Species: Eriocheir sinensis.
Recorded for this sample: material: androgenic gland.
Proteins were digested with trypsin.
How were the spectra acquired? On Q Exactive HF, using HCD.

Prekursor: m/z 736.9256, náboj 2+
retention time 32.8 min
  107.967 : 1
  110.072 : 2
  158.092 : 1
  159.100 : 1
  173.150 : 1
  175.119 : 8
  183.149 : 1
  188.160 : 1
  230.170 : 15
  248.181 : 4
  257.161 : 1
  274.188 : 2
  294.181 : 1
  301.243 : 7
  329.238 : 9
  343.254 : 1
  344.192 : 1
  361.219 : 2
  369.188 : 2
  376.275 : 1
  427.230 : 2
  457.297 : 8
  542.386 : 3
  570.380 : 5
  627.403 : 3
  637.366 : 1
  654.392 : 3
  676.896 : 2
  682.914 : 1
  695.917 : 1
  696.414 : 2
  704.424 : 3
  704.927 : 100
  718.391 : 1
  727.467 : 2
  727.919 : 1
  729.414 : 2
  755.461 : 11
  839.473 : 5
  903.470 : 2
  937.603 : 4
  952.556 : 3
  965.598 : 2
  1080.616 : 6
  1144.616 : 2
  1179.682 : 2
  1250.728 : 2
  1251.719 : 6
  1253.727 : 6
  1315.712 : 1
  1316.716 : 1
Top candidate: (tmt)-VQIGQPIM(ox)SVR
Reliability: near certain, 99%
Competing matches: none found
Modifications: a TMT 6/10/11-plex tag on the N-terminus and oxidation on M8
Theoretical neutral mass: 1471.8384 Da
Share of listed intensity explained: 82%
Bonds covered: 9 of 10
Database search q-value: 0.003
Neutral mass: 1471.837 Da
Residues whose order the peaks leave open: P6-I7
Peak annotations: y1 at 175.12, y2 at 274.19, y3 at 361.22, y6 at 718.39, y8 at 903.47, y10 at 1144.62, b1 at 329.24, b2 at 457.30, b3 at 570.38, b4 at 627.40, b5 at 755.46, b7 at 965.60, y1-NH3 at 158.09, y2-NH3 at 257.16, y3-NH3 at 344.19, y6-CH4SO at 654.39, y8-CH4SO at 839.47, y9-CH4SO at 952.56, y10-CH4SO at 1080.62, a1 at 301.24, a3 at 542.39, a5 at 727.47, a7 at 937.60, precursor-CH4SO 2+ at 704.93, precursor-H2O 2+ at 727.92, int. QIGQ at 427.23, intact tag at 230.17